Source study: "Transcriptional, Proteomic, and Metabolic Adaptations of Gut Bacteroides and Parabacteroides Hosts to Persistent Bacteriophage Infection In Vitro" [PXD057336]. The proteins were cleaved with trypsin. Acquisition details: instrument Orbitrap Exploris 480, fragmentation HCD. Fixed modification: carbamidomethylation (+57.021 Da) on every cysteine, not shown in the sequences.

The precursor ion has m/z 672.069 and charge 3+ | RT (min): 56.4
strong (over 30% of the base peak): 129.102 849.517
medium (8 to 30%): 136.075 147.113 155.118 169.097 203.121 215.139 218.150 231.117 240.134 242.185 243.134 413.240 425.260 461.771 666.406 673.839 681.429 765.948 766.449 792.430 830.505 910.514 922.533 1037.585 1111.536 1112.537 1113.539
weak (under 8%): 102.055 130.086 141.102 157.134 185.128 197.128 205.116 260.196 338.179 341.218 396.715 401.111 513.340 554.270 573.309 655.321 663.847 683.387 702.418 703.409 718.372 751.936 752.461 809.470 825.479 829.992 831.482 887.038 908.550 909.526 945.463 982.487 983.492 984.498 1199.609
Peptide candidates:
1. EILKPEVVEKPAPAPVVAK (confidence 99%)
Modifications: none
Monoisotopic mass: 2013.1874 Da
Matched intensity: 50%
Measured neutral mass: 2013.185 Da
Order taken from the database: E1-I2, P5-V7, P13-A14, P15-V17
Peaks accounted for: 147.113 [y1], 218.150 [y2], 513.340 [y5], 681.429 [y7], 341.218 [y7++], 752.461 [y8], 849.517 [y9], 425.260 [y9++], 765.948 [y15++], 829.992 [y16++], 243.134 [b2], 809.470 [b7], 908.550 [b8], 1037.585 [b9], 129.102 [y1-H2O], 130.086 [y1-NH3], 102.055 [a1], 215.139 [a2], 240.134 [internal APA], 766.449 [y15++ isotope]